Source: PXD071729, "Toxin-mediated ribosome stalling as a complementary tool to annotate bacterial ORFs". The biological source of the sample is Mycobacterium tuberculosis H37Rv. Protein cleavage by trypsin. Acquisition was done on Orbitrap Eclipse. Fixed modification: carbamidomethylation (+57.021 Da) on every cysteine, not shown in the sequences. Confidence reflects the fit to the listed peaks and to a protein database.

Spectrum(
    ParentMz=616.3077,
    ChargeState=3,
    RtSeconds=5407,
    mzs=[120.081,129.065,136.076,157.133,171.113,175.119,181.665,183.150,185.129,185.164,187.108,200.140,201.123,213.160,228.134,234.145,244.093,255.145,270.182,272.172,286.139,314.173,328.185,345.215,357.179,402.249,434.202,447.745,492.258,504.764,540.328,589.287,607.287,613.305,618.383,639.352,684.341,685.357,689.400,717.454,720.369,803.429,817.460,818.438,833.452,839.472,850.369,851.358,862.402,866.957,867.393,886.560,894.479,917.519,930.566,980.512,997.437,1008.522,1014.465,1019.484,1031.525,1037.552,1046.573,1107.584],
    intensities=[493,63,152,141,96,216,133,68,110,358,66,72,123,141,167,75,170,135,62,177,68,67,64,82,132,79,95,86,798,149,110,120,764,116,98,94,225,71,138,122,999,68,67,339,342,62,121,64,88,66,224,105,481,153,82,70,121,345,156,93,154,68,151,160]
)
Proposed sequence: LNNPDAANGFILDGYPR (99%)
Modified residues: none
Calculated mass: 1845.9010 Da
Explained intensity: 46%
Bond coverage: 9 of 16
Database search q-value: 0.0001
Protein's organism: Mycobacterium tuberculosis
Neutral mass: 1845.901 Da
Peak identities: 720.37 y6, 492.26 y4, 607.29 y5, 120.08 imm(F), 833.45 y7, 867.39 b9, 175.12 y1, 272.17 y2, 228.13 b2, 1014.47 b10, 136.08 imm(Y), 255.15 y2-NH3, 850.37 b9-NH3, 997.44 b10-NH3, 200.14 a2, 980.51 y8, 286.14 internal LDG, 1037.55 y9